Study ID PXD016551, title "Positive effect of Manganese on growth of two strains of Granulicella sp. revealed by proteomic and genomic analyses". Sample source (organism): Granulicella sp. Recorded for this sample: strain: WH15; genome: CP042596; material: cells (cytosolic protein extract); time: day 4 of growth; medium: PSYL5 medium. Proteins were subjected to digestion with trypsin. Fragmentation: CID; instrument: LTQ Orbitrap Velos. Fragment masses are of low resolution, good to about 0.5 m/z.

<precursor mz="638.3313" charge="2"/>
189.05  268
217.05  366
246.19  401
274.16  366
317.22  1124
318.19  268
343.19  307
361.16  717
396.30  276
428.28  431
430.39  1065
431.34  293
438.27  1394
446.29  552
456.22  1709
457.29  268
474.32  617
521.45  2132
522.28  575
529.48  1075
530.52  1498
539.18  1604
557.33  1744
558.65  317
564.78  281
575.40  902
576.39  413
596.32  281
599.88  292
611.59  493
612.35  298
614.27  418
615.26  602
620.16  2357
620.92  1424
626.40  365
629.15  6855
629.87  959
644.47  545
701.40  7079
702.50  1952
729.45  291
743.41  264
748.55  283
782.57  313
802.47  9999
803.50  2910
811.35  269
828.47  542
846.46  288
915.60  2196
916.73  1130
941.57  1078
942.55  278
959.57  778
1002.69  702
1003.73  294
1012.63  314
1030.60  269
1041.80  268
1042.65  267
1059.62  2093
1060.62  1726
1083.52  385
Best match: SEGSLTGDVIAAR - near certain
Formula: C52H90N16O21
Calculated monoisotopic mass: 1274.6466 Da
Precursor mass error: +1.1 ppm
Matched intensity: 80%
Bonds covered: 10 of 12
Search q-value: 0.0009
Protein match: Cytoskeletal protein CcmA (Bactofilin family) (HDF16_003253, A0A7W7ZEQ6)
Measured neutral mass: 1274.648 Da
Order not shown by the fragments: S1-E2, A12-R13
Fragment annotation:
189.05  268 (a2)
217.05  366 (b2)
246.19  401 (none)
274.16  366 (b3)
317.22  1124 (y3)
318.19  268 (none)
343.19  307 (b4-18)
361.16  717 (b4)
396.30  276 (none)
428.28  431 (none)
430.39  1065 (y4)
431.34  293 (y4 13C)
438.27  1394 (none)
446.29  552 (a5)
456.22  1709 (b5-18)
457.29  268 (none)
474.32  617 (b5)
521.45  2132 (y11-18^2)
522.28  575 (none)
529.48  1075 (y5)
530.52  1498 (y11^2)
539.18  1604 (none)
557.33  1744 (b6-18)
558.65  317 (none)
564.78  281 (none)
575.40  902 (b6)
576.39  413 (b6 13C)
596.32  281 (none)
599.88  292 (none)
611.59  493 (none)
612.35  298 (none)
614.27  418 (b7-18)
615.26  602 (none)
620.16  2357 (none)
620.92  1424 (none)
626.40  365 (y6-18)
629.15  6855 (prec-18^2)
629.87  959 (none)
644.47  545 (y6)
701.40  7079 (y7)
702.50  1952 (y7 13C)
729.45  291 (b8-18)
743.41  264 (none)
748.55  283 (none)
782.57  313 (none)
802.47  9999 (y8)
803.50  2910 (y8 13C)
811.35  269 (none)
828.47  542 (b9-18)
846.46  288 (b9)
915.60  2196 (y9)
916.73  1130 (y9 13C)
941.57  1078 (b10-18)
942.55  278 (b10-18 13C)
959.57  778 (b10)
1002.69  702 (y10)
1003.73  294 (y10 13C)
1012.63  314 (b11-18)
1030.60  269 (b11)
1041.80  268 (none)
1042.65  267 (none)
1059.62  2093 (y11)
1060.62  1726 (y11 13C)
1083.52  385 (b12-18)